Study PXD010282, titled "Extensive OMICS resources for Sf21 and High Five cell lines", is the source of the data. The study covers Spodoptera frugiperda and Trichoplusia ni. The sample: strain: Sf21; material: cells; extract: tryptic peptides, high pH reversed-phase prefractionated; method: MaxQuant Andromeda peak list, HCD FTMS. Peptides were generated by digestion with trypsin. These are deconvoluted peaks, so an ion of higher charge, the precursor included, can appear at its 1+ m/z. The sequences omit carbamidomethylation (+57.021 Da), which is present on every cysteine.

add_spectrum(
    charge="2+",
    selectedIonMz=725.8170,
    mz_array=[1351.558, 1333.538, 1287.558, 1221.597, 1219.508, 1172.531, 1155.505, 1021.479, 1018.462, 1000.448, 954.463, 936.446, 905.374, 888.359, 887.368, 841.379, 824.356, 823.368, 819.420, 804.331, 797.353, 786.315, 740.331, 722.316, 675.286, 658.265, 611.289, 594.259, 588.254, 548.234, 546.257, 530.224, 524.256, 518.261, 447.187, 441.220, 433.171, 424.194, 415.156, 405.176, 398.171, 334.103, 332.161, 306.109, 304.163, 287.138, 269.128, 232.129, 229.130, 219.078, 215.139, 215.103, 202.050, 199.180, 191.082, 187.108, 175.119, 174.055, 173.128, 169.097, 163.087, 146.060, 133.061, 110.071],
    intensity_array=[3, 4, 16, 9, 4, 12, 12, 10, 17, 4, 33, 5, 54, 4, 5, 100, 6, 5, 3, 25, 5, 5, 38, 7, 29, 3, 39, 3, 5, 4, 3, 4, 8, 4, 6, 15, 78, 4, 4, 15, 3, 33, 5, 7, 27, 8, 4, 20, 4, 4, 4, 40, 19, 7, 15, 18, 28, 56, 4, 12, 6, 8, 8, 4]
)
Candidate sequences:
1) VDW(+31.99)LTESM(+15.99)HER, 90%
Mass error: +0.0 ppm; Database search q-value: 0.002; Protein's organism: Spodoptera frugiperda; Measured neutral mass: 1449.619 Da
Peak identities: y1 175.119, y2 304.163, y3 441.220, y4 588.254, y5 675.286, y6 804.331, y7 905.374, y8 1018.462, y10 1351.558, b2 215.103, b3 433.171, b4 546.257, y2-NH3 287.138, y3-NH3 424.194, y4-CH4SO 524.256, y5-CH4SO 611.289, y5-NH3 658.265, y6-CH4SO 740.331, y6-H2O 786.315, y7-CH4SO 841.379, y7-H2O 887.368, y7-NH3 888.359, y8-CH4SO 954.463, y8-H2O 1000.448, y9-CH4SO 1172.531, y9-NH3 1219.508, y10-CH4SO 1287.558, y10-H2O 1333.538, a2 187.108, a3 405.176, a4 518.261, internal-LT 215.139, internal-DW(+31.99)-CO 306.109, internal-W(+31.99)L 332.161, internal-DW(+31.99) 334.103, internal-DW(+31.99)L 447.187, internal-DW(+31.99)LT 548.234, H immonium 110.071